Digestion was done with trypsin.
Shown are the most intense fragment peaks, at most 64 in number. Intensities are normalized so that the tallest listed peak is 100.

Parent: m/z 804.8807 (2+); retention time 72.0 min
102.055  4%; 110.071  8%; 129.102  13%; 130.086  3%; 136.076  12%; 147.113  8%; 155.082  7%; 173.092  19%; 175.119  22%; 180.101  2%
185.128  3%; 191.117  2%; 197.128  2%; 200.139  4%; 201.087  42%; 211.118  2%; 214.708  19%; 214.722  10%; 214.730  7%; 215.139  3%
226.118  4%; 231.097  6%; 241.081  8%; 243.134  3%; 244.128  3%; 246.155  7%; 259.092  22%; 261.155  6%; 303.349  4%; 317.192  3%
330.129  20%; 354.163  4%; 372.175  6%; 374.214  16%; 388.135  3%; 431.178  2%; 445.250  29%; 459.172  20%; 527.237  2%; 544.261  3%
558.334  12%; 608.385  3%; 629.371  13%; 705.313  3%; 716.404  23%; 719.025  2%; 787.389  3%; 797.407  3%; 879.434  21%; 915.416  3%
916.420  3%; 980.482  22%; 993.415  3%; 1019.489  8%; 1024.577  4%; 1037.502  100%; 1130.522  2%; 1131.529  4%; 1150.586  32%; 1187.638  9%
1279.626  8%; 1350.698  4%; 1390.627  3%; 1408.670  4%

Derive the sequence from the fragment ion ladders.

Neutral precursor mass: 1607.747 Da, from m/z 804.8807 at charge 2+.

y ions read from the C-terminal end; the starting point is water plus a proton (19.018):
y1 175.119: +156.101 = R
y2 246.155: +71.036 = A
y3 317.192: +71.037 = A
y4 374.214: +57.022 = G
y5 445.250: +71.036 = A
y6 558.334: +113.084 = L/I
y7 629.371: +71.037 = A
y8 716.404: +87.033 = S
y9 879.434: +163.030 = M(+31.99)
y10 980.482: +101.048 = T
y11 1037.502: +57.020 = G
y12 1150.586: +113.084 = L/I
y13 1279.626: +129.040 = E
y14 1408.670: +129.044 = E
Taking the last y ion from MH+ leaves 200.08 = a mass that would fit A + E

With a proton (1.007) as the starting point, the b ladder from the N-terminus reads:
b2 201.087: +200.080 = a mass that would fit A + E
b3 330.129: +129.042 = E
b4 459.172: +129.043 = E

That gives [200.080]EELGTM[Dioxidation]SALAGAAR; these steps do not settle the rest. I and L are not distinguished.

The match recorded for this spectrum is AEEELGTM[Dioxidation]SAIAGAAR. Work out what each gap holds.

- AE: calculated 200.080, observed 200.080
Its calculated mass is 1607.746 Da, and the precursor gives 1607.747.

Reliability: strong, 90%
Assigned peaks: 175.119 y1 +R, 246.155 y2 +A, 317.192 y3 +A, 374.214 y4 +G, 445.250 y5 +A, 558.334 y6 +I, 629.371 y7 +A, 716.404 y8 +S, 879.434 y9 +M[Dioxidation], 980.482 y10 +T, 1037.502 y11 +G, 1150.586 y12 +L, 1279.626 y13 +E, 1408.670 y14 +E, 201.087 b2 +AE, 330.129 b3 +E, 459.172 b4 +E, 1019.489 y11-H2O, 173.092 a2, 431.178 a4, 185.128 internal AI, 215.139 internal EL-CO, 231.097 internal EE-CO, 241.081 internal EE-H2O, 243.134 internal EL, 259.092 internal EE, 354.163 internal EEL-H2O, 372.175 internal EEL, 388.135 internal EEE, 102.055 E immonium